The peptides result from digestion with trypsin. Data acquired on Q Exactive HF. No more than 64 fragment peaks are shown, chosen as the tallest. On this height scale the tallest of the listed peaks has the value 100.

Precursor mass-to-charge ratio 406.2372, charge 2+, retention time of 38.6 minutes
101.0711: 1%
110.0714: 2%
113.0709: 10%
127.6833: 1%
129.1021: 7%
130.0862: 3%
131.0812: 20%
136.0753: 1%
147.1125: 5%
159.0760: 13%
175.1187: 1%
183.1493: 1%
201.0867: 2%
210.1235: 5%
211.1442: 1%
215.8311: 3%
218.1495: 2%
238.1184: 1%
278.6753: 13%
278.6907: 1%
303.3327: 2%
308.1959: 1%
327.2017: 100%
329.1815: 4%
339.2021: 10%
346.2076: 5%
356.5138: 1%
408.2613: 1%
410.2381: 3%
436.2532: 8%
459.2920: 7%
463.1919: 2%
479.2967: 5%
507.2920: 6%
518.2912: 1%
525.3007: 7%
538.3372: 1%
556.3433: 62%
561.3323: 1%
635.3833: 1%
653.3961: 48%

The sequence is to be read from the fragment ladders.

Precursor m/z 406.2372 at 2+ works out to 810.460 Da neutral mass.

y ladder (C-terminus first), start = water + proton (19.018):
y1 147.1125: +128.0947 = K
y2 218.1495: +71.0370 = A
y3 346.2076: +128.0581 = Q
y4 459.2920: +113.0844 = L/I
y5 556.3433: +97.0513 = P
y6 653.3961: +97.0528 = P
From the final y ion to the whole peptide (MH+): 158.07 = tentatively A + S, or G + T, order unknown

Sequence with mass gaps: (158.07 Da)PPLQAK. Leu and Ile weigh the same, so both are written L.

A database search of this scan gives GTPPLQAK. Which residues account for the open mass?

- GT: calculated 158.069, observed 158.07
The peptide's calculated mass is 810.460 Da.

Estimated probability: 0.99
Assigned peaks: 101.0711 = Imm-Q; 129.1021 = y1-H2O; 130.0862 = y1-NH3; 131.0812 = a2; 147.1125 = y1; 159.0760 = b2; 183.1493 = int PL-CO; 211.1442 = int PL; 218.1495 = y2; 238.1184 = b3-H2O; 278.6753 = y5²⁺; 308.1959 = int PPL; 327.2017 = y6²⁺; 329.1815 = y3-NH3; 339.2021 = int PLQ; 346.2076 = y3; 410.2381 = int PLQA; 436.2532 = int PPLQ; 459.2920 = y4; 507.2920 = int PPLQA; 556.3433 = y5; 653.3961 = y6